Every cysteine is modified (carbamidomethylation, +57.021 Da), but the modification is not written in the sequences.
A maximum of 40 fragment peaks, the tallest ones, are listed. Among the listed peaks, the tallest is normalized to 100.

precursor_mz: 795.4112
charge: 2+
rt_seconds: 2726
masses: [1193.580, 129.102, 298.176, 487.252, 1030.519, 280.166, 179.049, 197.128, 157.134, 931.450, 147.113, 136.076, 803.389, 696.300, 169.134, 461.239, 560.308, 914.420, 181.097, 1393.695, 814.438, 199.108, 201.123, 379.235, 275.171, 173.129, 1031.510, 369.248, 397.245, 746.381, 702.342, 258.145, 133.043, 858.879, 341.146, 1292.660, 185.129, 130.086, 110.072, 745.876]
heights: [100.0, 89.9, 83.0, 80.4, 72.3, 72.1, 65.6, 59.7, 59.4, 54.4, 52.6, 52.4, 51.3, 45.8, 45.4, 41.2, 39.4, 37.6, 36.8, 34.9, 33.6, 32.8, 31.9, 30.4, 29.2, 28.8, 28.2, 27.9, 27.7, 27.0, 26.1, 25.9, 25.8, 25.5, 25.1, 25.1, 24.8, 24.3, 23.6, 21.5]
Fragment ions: y1-18 (129.102), y1-17 (130.086), Imm-Y (136.076), y1 (147.113), a2 (169.134), TV-28 internal (173.129), PT-18 internal (181.097), b2 (197.128), PT internal (199.108), TV internal (201.123), y2-17 (258.145), y2 (275.171), b3-18 (280.166), b3 (298.176), PDQ internal (341.146), a4 (369.248), b4-18 (379.235), b4 (397.245), PTVY internal (461.239), y4 (487.252), b5 (560.308), y6 (702.342), y13^2+ (745.876), y13^2+ isotope (746.381), y7 (803.389), y8-17 (914.420), y8 (931.450), y9 (1030.519), y10 (1193.580), y11 (1292.660), y12 (1393.695)
Rank 1: VPTVYVQTTNPDQK (very high, 99%)
Modifications: none
Elemental formula: C70H112N18O24
Precursor error: -1.2 ppm
Matched intensity: 81%
From protein: Uncharacterized protein (GL50803_003158, A8BSQ6)
Residues: 42-55
Protein's organism: Giardia intestinalis
Precursor neutral mass: 1588.808 Da
Residues the ladder does not order: T9-N10, P11-D12

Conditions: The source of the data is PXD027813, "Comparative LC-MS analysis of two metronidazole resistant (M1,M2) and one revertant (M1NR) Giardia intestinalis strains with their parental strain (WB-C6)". In terms of species, the sample is from Giardia lamblia ATCC 50803. Sample conditions: material: trophozoite cells; medium: TYI-S-33; strain: WB-C6; genotype: parental, metronidazole sensitive. Protein cleavage by trypsin. Instrument and fragmentation method: Q Exactive Plus, HCD.